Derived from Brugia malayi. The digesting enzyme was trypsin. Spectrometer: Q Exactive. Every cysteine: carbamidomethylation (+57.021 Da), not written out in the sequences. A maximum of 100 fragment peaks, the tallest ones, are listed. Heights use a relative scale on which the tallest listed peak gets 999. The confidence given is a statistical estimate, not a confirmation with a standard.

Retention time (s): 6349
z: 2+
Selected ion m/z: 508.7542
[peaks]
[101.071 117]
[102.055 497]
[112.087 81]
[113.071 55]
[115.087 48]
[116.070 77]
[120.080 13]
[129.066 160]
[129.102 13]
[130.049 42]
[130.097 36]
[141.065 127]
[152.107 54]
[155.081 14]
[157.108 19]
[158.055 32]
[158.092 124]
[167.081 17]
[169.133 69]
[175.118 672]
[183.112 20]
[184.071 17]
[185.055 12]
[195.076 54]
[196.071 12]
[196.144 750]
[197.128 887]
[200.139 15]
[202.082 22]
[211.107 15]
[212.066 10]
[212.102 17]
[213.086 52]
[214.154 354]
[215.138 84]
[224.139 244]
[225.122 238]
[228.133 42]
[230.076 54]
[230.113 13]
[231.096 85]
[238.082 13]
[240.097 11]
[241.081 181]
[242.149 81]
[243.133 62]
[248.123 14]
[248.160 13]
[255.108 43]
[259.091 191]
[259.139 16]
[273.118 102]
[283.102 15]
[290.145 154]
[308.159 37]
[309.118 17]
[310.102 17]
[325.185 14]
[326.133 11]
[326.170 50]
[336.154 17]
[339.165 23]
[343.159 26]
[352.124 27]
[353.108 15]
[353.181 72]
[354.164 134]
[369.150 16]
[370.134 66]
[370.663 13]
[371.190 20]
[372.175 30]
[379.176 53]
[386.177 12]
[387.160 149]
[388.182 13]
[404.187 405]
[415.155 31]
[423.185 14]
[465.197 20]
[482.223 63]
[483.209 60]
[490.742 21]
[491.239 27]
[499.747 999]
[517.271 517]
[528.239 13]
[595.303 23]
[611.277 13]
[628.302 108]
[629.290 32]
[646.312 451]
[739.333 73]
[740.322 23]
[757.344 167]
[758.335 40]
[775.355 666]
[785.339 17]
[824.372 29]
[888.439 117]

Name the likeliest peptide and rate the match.
QLEELNDR (99%)

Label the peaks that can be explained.
101.071 a(1), 102.055 immonium E, 112.087 immonium R-NH3, 157.108 y(1)-H2O, 158.092 y(1)-NH3, 175.118 y(1), 200.139 internal LN-CO, 202.082 internal ND-CO, 214.154 a(2), 215.138 internal LE-CO, 224.139 b(2)-H2O, 225.122 b(2)-NH3, 228.133 internal LN, 230.076 internal ND, 231.096 internal EE-CO, 241.081 internal EE-H2O, 242.149 b(2), 243.133 internal LE, 259.091 internal EE, 259.139 y(4)++, 273.118 y(2)-NH3, 290.145 y(2), 343.159 internal LND, 353.181 b(3)-H2O, 354.164 b(3)-NH3, 371.190 b(3), 372.175 internal LEE, 379.176 y(6)-H2O++, 386.177 y(3)-H2O, 387.160 y(3)-NH3, 388.182 y(6)++, 404.187 y(3), 482.223 b(4)-H2O, 483.209 b(4)-NH3, 499.747 parent-H2O++, 517.271 y(4), 595.303 b(5)-H2O, 628.302 y(5)-H2O, 629.290 y(5)-NH3, 646.312 y(5), 757.344 y(6)-H2O, 758.335 y(6)-NH3, 775.355 y(6), 824.372 b(7)-H2O, 888.439 y(7)

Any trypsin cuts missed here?
Missed sites: 0.

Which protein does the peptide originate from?
BMA-MYO-3 (Bma-myo-3, A0A1P6BIP7), residues 932 to 939.

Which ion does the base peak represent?
Ion: parent-H2O++. m/z: 499.747. Corresponds to the whole peptide after loss of water.